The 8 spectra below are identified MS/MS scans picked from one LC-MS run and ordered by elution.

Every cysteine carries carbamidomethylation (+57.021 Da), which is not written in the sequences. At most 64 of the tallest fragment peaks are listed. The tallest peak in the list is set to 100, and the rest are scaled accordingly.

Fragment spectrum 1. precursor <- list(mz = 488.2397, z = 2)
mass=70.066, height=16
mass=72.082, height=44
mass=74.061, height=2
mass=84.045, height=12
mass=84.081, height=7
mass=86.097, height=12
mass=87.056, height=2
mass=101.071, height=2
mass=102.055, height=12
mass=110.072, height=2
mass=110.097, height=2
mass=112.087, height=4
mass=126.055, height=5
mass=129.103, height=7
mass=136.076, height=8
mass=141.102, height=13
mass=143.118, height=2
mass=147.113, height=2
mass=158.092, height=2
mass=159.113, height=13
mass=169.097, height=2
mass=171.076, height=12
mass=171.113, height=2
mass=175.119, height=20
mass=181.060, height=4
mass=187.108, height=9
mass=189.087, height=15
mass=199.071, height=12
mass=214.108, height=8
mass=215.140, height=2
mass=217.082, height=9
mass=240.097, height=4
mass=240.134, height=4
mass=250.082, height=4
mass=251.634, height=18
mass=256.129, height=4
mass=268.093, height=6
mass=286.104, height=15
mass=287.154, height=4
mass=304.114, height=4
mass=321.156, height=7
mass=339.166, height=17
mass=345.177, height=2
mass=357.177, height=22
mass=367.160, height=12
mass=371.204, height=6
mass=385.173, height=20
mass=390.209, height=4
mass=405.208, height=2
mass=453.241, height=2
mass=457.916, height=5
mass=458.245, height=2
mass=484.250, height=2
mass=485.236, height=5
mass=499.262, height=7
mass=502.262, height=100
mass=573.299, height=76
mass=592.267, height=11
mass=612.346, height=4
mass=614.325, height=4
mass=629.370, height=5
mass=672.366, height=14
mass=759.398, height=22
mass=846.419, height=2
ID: ESSVAPTER (prob. 0.99)
Matched intensity: 70%
Bonds covered: 6 of 8
What each peak is: 175.119 y1, 405.208 y3, 502.262 y4, 251.634 y4++, 573.299 y5, 287.154 y5++, 672.366 y6, 759.398 y7, 217.082 b2, 304.114 b3, 158.092 y1-NH3, 484.250 y4-H2O, 485.236 y4-NH3, 199.071 b2-H2O, 286.104 b3-H2O, 385.173 b4-H2O, 102.055 a1, 189.087 a2, 141.102 internal AP-CO, 143.118 internal VA-CO, 159.113 internal SV-CO, 169.097 internal AP, 171.113 internal VA, 187.108 internal SV, 345.177 internal SSVA, 70.066 imm P, 72.082 imm V, 74.061 imm T, 84.045 imm E-H2O, 112.087 imm R-NH3

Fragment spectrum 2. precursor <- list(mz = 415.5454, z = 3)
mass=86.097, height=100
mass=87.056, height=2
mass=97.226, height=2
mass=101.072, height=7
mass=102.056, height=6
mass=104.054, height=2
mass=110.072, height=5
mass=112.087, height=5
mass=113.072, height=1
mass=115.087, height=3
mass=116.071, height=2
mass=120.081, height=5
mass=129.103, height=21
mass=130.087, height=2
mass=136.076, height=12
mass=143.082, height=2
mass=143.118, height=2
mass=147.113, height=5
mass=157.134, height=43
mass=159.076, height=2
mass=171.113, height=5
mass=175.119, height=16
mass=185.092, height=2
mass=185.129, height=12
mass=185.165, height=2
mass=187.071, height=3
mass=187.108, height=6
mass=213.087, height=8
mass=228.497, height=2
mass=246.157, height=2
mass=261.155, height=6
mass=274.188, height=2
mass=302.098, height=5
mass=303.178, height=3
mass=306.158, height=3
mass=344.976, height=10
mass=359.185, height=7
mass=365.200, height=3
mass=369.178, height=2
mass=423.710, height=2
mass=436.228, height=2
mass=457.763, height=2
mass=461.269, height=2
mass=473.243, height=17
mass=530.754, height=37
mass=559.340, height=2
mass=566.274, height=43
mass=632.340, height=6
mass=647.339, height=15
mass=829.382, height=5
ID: LADVEREEGAR (prob. 0.99)
Matched intensity: 66%
Bonds covered: 8 of 10
What each peak is: 175.119 y1, 246.157 y2, 303.178 y3, 359.185 y6++, 423.710 y7++, 473.243 y8++, 530.754 y9++, 566.274 y10++, 185.129 b2, 829.382 y7-NH3, 157.134 a2, 159.076 internal AD-CO, 187.071 internal AD, 86.097 imm L/I, 102.056 imm E, 112.087 imm R-NH3

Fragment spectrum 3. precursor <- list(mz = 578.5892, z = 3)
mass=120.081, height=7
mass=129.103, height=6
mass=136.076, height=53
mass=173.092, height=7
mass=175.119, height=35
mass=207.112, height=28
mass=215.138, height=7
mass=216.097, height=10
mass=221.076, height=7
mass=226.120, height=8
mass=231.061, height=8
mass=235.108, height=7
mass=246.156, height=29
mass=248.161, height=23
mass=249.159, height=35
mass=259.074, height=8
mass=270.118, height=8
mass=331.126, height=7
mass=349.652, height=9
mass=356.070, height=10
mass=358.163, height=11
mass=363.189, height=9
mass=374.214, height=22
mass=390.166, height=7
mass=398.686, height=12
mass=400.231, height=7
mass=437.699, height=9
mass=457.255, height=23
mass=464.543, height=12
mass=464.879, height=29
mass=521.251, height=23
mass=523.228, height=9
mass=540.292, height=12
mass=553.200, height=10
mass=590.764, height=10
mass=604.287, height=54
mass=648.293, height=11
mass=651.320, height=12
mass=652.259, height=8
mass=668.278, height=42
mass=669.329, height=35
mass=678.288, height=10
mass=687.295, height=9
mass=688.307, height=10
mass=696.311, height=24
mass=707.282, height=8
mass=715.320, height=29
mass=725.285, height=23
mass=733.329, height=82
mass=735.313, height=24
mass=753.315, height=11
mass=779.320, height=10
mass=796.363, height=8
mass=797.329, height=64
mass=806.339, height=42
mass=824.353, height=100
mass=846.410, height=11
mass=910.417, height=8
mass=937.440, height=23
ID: VGNHDETAIEM[Oxidation]M[Oxidation]QAR (prob. 0.99)
Matched intensity: 54%
Bonds covered: 9 of 14
What each peak is: 175.119 y1, 246.156 y2, 374.214 y3, 521.251 y4, 668.278 y5, 797.329 y6, 910.417 y7, 523.228 b5, 753.315 b7, 824.353 b8, 937.440 b9, 457.255 y4-CH4SO, 604.287 y5-CH4SO, 733.329 y6-CH4SO, 779.320 y6-H2O, 390.166 y6-H2O++, 846.410 y7-CH4SO, 735.313 b7-H2O, 806.339 b8-H2O, 129.103 a2, 796.363 a8

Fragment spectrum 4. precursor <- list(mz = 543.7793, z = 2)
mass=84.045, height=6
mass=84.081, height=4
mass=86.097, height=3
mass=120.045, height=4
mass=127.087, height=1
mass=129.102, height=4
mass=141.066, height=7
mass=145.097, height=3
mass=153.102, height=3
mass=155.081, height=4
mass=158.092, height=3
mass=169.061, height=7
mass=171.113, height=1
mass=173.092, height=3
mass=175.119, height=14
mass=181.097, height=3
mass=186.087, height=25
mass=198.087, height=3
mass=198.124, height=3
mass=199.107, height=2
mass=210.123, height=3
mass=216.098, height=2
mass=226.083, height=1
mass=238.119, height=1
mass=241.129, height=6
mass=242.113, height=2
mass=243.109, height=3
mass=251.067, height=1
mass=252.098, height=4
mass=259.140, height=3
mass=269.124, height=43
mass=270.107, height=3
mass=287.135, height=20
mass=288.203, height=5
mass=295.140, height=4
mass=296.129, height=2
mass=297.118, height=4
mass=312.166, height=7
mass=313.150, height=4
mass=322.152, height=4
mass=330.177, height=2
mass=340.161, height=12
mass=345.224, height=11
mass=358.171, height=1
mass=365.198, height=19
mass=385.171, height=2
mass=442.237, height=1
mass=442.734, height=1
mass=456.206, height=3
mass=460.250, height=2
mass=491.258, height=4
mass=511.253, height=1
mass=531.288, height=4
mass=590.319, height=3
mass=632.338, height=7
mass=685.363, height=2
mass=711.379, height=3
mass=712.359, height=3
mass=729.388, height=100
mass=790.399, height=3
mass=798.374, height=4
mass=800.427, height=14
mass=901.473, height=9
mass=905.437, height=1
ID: ANTAPTADAVR (prob. 0.99)
Matched intensity: 75%
Bonds covered: 8 of 10
What each peak is: 175.119 y1, 345.224 y3, 460.250 y4, 531.288 y5, 632.338 y6, 729.388 y7, 365.198 y7++, 800.427 y8, 901.473 y9, 186.087 b2, 287.135 b3, 358.171 b4, 442.237 y4-H2O, 711.379 y7-H2O, 712.359 y7-NH3, 169.061 b2-NH3, 269.124 b3-H2O, 270.107 b3-NH3, 340.161 b4-H2O, 158.092 a2, 259.140 a3, 330.177 a4, 145.097 internal TA-CO, 155.081 internal TA-H2O, 171.113 internal AV, 173.092 internal TA, 181.097 internal PT-H2O, 198.087 internal NT-H2O, 199.107 internal PT, 216.098 internal NT, 385.171 internal PTAD, 456.206 internal PTADA

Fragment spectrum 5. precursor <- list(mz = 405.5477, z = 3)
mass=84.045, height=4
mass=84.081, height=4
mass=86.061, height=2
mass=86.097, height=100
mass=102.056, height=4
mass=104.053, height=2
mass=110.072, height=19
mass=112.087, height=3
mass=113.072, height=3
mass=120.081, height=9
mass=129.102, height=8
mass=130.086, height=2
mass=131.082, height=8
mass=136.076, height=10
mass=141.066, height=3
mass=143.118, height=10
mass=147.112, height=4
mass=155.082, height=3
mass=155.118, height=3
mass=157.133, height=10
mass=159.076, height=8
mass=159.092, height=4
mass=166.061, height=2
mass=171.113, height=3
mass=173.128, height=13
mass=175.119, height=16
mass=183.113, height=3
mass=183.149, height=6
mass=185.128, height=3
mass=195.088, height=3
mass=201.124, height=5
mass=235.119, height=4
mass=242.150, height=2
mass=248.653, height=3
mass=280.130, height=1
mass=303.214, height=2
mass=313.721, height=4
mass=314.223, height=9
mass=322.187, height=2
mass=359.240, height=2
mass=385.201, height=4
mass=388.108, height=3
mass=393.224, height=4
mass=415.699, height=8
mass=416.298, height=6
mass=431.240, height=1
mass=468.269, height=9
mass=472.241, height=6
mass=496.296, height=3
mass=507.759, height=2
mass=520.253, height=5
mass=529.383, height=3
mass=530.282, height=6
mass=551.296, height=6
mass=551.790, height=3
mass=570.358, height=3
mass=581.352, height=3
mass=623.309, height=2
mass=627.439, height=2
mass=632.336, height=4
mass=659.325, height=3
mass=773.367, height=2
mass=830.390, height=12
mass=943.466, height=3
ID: LSALGNEHAFR (prob. 0.99)
Matched intensity: 66%
Bonds covered: 9 of 10
What each peak is: 175.119 y1, 322.187 y2, 393.224 y3, 530.282 y4, 659.325 y5, 773.367 y6, 830.390 y7, 415.699 y7++, 943.466 y8, 472.241 y8++, 507.759 y9++, 201.124 b2, 183.113 b2-H2O, 173.128 a2, 131.082 internal SA-CO, 141.066 internal SA-H2O, 143.118 internal LG-CO, 157.133 internal AL-CO, 159.076 internal SA, 171.113 internal LG, 185.128 internal AL, 242.150 internal ALG, 84.045 imm E-H2O, 86.097 imm L/I, 102.056 imm E, 110.072 imm H, 112.087 imm R-NH3, 120.081 imm F

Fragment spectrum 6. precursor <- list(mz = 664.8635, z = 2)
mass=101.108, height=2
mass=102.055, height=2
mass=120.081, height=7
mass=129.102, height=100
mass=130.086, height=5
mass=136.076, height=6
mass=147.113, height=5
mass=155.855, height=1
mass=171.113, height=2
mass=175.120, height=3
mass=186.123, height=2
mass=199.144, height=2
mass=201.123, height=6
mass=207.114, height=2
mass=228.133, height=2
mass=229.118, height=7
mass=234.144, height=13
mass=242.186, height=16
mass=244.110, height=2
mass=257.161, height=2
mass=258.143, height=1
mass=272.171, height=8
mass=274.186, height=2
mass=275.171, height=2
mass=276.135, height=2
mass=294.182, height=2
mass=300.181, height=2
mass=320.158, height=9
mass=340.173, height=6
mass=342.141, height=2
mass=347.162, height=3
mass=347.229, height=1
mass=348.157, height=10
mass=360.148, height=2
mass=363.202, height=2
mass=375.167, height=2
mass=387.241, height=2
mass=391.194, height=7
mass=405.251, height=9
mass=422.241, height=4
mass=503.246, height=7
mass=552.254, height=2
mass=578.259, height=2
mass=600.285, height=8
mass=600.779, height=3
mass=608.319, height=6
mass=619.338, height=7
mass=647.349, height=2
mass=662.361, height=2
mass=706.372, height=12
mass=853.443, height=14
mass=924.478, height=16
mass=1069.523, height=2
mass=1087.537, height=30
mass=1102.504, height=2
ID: LKYAFSGGSAISK (prob. 0.99)
Matched intensity: 69%
Bonds covered: 9 of 12
What each peak is: 147.113 y1, 234.144 y2, 347.229 y3, 619.338 y7, 706.372 y8, 853.443 y9, 924.478 y10, 1087.537 y11, 608.319 y12++, 242.186 b2, 405.251 b3, 129.102 y1-H2O, 130.086 y1-NH3, 1069.523 y11-H2O, 387.241 b3-H2O, 201.123 internal IS, 363.202 internal KYA, 101.108 imm K, 120.081 imm F, 136.076 imm Y

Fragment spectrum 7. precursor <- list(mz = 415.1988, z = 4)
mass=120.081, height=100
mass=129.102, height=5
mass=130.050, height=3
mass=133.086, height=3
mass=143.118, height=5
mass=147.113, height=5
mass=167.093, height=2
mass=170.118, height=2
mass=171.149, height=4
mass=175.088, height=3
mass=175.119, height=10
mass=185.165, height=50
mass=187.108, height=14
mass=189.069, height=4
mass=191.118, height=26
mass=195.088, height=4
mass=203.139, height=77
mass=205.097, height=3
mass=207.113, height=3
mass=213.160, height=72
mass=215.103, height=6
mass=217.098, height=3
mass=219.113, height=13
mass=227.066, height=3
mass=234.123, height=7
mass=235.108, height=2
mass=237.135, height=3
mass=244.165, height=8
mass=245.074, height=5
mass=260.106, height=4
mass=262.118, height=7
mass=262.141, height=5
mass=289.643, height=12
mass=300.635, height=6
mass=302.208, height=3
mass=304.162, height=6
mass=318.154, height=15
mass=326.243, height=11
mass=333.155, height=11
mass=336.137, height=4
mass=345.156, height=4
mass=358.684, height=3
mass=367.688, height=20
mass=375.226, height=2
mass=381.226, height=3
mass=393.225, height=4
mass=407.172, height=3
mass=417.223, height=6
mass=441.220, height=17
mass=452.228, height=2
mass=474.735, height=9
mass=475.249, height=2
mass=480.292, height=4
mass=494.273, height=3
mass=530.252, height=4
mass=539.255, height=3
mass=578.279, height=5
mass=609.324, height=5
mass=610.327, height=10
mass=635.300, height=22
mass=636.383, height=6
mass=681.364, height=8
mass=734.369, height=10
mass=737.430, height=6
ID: AFNFTEDVVGHHER (prob. 0.99)
Matched intensity: 49%
Bonds covered: 11 of 13
What each peak is: 175.119 y1, 304.162 y2, 441.220 y3, 578.279 y4, 289.643 y4++, 635.300 y5, 318.154 y5++, 734.369 y6, 367.688 y6++, 417.223 y7++, 474.735 y8++, 539.255 y9++, 219.113 b2, 333.155 b3, 358.684 y6-H2O++, 530.252 y9-H2O++, 191.118 a2, 167.093 internal GH-CO, 187.108 internal DV-CO, 195.088 internal GH, 215.103 internal DV, 234.123 internal FN-CO, 262.118 internal FN, 393.225 internal VVGH, 120.081 imm F

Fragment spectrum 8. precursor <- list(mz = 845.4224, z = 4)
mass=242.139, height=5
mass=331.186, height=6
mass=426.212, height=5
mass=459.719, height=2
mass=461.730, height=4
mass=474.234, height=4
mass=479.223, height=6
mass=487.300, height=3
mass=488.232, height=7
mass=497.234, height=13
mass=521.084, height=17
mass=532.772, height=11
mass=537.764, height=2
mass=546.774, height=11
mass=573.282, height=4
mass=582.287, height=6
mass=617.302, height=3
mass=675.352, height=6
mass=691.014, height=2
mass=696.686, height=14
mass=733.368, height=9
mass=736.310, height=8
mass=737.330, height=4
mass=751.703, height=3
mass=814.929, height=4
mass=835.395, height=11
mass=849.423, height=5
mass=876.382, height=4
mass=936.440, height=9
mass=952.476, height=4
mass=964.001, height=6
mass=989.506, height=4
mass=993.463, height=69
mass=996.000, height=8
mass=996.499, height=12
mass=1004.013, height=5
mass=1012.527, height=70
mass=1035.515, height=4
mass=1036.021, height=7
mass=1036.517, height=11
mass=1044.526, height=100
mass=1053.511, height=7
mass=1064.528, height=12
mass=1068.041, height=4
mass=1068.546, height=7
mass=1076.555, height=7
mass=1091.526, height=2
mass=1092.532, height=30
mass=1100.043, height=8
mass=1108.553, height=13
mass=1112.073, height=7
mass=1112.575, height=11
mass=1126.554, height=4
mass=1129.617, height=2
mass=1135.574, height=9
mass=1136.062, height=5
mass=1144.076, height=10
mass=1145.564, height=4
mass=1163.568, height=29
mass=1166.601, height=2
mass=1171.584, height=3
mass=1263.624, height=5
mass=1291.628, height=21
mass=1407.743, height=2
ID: TTFRDDVTGVAQPSFERPHALGFNTM[Oxidation]LQAR (prob. 0.90)
Matched intensity: 78%
Bonds covered: 13 of 29
What each peak is: 487.300 y4, 849.423 y7, 996.499 y8, 1053.511 y9, 1166.601 y10, 952.476 y16++, 996.000 y17++, 1044.526 y18++, 696.686 y18+++, 1108.553 y19++, 1144.076 y20++, 835.395 b7, 936.440 b8, 993.463 b9, 497.234 b9++, 1092.532 b10, 546.774 b10++, 1163.568 b11, 582.287 b11++, 1291.628 b12, 617.302 y5-NH3, 1407.743 y13-CH4SO, 964.001 y17-CH4SO++, 1012.527 y18-CH4SO++, 1036.021 y18-NH3++, 1076.555 y19-CH4SO++, 1100.043 y19-NH3++, 1112.073 y20-CH4SO++, 1263.624 y23-H2O++, 459.719 b8-H2O++, 488.232 b9-H2O++, 537.764 b10-H2O++, 1145.564 b11-H2O, 573.282 b11-H2O++, 1135.574 a11, 1036.517 y18-NH3++ M+1, 1112.575 y20-CH4SO++ M+1

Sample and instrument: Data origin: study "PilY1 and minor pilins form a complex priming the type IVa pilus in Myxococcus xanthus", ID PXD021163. Sampled organism(s): Myxococcus xanthus DK 1622. The sample: strain: DK1622 derivative. The digestion used trypsin. Source instrument: Q Exactive.